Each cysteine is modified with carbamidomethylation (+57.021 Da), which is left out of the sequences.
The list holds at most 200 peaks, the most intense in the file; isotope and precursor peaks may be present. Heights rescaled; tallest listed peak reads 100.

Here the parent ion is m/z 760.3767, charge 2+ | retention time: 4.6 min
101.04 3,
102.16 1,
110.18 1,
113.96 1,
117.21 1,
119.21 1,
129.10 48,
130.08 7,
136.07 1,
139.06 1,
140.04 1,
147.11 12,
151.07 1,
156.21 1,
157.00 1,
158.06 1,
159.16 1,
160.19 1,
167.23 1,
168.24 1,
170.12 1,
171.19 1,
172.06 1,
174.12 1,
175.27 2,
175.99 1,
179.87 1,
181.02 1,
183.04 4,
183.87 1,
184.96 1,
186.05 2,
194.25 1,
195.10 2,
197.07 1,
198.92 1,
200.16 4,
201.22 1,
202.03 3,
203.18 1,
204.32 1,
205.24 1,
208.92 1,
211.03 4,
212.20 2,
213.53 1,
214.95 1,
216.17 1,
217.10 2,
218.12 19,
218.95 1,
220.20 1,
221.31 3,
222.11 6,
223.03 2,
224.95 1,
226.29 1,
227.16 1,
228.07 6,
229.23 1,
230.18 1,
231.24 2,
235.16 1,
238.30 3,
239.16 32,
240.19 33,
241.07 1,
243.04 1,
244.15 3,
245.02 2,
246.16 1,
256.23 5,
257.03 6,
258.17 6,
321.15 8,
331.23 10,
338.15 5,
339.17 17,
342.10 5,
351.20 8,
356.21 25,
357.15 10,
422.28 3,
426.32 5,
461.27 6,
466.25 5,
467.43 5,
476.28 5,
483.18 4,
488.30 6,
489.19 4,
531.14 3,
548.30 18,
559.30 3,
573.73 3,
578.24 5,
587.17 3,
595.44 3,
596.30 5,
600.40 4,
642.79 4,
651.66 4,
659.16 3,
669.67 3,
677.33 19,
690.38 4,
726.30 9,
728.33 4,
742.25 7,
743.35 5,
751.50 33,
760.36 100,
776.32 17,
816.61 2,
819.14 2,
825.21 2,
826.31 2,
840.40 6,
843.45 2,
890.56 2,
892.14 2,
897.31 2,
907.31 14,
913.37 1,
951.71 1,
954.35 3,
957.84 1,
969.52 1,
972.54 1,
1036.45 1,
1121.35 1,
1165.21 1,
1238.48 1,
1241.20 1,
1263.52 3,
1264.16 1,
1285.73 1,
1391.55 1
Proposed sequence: QKVQEMVESNEAK
Certainty: high, 99%
Modifications: none
Error: +2.7 ppm
Measured neutral mass: 1518.739 Da
Order taken from the database: Q1-K2, Q4-E5, N10-E11
Identified fragments:
101.04,a1
129.10,y1-H2O
147.11,y1
200.16,y2-H2O
218.12,y2
239.16,b2-H2O
240.19,b2-NH3
257.03,b2
338.15,b3-H2O
339.17,b3-NH3 or y6^2
356.21,b3
461.27,y4
466.25,b4-H2O
531.14,y5-NH3
548.30,y5
595.44,b5-H2O
596.30,b5-NH3
677.33,y6
726.30,b6-H2O
751.50,precursor-H2O^2
776.32,y7
826.31,b7-NH3
843.45,b7
907.31,y8
1263.52,y11

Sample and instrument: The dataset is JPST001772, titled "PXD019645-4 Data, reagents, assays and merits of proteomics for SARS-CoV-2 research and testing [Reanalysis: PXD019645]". Protease used: trypsin. Tandem mass spectra were obtained on Orbitrap Fusion Lumos. Expect fragment mass errors of up to 0.5 m/z.